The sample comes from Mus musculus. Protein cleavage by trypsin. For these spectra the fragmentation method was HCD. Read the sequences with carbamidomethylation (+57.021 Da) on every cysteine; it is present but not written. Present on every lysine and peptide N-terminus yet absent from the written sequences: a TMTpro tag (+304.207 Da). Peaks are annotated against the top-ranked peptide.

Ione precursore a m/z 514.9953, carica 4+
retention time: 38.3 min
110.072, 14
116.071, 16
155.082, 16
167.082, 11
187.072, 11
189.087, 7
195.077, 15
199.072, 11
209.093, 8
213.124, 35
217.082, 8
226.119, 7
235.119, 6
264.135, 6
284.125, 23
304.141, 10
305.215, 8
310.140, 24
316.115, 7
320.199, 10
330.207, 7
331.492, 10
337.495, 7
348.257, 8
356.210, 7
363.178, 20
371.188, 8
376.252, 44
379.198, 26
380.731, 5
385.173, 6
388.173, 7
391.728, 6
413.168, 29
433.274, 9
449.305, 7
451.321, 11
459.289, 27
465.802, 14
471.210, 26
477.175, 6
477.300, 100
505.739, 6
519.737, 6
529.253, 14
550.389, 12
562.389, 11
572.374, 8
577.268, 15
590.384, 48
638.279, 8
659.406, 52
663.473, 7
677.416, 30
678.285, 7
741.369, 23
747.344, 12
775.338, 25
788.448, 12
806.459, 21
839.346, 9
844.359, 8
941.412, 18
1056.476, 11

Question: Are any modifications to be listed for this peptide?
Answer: Yes. Mods: phosphorylation on S14.

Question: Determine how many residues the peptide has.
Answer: The peptide is 16 residues long.

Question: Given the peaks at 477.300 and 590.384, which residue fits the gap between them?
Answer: The separation is 113.084, consistent with leucine or isoleucine (L/I) at residue mass 113.084.

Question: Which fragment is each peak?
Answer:
116.07: y(1)
213.12: y(2)
477.18: y(4)
839.35: y(7)
376.25: b(1)
477.30: b(2)
590.38: b(3)
677.42: b(4)
806.46: b(5)
379.20: y(4)-H3PO4
741.37: y(7)-H3PO4
371.19: y(7)-H3PO4^2
1056.48: y(10)-H3PO4
577.27: y(11)-H3PO4^2
459.29: b(2)-H2O
572.37: b(3)-H2O
659.41: b(4)-H2O
788.45: b(5)-H2O
348.26: a(1)
449.31: a(2)
562.39: a(3)
155.08: internal PG
187.07: internal GE
189.09: internal SE-CO
199.07: internal SE-H2O
217.08: internal SE
226.12: internal PQ
235.12: internal HP
284.13: internal EPG
316.12: internal GEE
363.18: internal PQH
413.17: internal EPGE
638.28: internal PGEEPQ
110.07: imm. H
305.22: whole tag

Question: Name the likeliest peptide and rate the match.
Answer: {"ATLSEPGEEPQHPS[+79.9663]PP": "99%"}